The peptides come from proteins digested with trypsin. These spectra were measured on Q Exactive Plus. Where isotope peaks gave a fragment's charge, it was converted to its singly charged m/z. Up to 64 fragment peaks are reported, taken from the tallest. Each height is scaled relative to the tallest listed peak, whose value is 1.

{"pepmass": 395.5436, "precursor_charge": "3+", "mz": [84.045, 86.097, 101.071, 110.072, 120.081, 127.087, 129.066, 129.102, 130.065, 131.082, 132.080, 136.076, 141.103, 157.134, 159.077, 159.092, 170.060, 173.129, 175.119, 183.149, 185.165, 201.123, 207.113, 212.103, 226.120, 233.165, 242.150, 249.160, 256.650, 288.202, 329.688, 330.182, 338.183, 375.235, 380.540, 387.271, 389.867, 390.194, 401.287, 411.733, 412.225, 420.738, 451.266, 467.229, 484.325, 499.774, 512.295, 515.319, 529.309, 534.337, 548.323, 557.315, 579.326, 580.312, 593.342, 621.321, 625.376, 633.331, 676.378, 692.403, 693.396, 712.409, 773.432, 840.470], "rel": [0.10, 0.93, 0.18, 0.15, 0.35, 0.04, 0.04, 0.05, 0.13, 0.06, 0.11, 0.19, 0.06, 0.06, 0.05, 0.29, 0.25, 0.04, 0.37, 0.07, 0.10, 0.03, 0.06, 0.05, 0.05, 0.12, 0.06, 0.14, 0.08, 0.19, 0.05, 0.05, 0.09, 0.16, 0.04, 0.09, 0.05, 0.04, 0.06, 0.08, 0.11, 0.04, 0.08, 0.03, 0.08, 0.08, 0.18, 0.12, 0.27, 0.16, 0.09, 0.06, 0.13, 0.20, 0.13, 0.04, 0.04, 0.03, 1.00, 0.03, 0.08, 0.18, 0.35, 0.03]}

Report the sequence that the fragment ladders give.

Taking the precursor at m/z 395.5436 with its charge of 3+, we get a neutral mass of 1183.609 Da.

y ladder as read from the C-terminus, with water plus a proton (19.018) as the base:
y1 175.119: +156.101 = R
y2 288.202: +113.083 = L/I
y3 375.235: +87.033 = S
y4 512.295: +137.060 = H
y5 625.376: +113.081 = L/I
y6 712.409: +87.033 = S
y7 840.470: +128.061 = Q
Whole peptide (MH+) minus the last y ion: 344.15 = an unresolved gap

Sequence with mass gaps: <344.15>QSLHSLR. Mass does not tell L from I, so L stands for either.

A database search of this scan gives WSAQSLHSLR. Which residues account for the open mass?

344.15 Da is WSA, whose residues add up to 344.148.
Whole peptide: calculated 1183.610 Da, measured 1183.609.

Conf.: near certain
Matched peaks:
L/I immonium 86.10
y1 175.12
W immonium 159.09
y2 288.20
Q immonium 101.07
y4 512.30
y6 712.41
y3 375.24
H immonium 110.07
y7-NH3^2 412.23
Q-NH3 immonium 84.05
internal-SLH 338.18
y7-H2O^2 411.73
y9^2 499.77
y4^2 256.65
internal-LHSL 451.27
prec-NH3^3 389.87
y5 625.38
y7^2 420.74
y7 840.47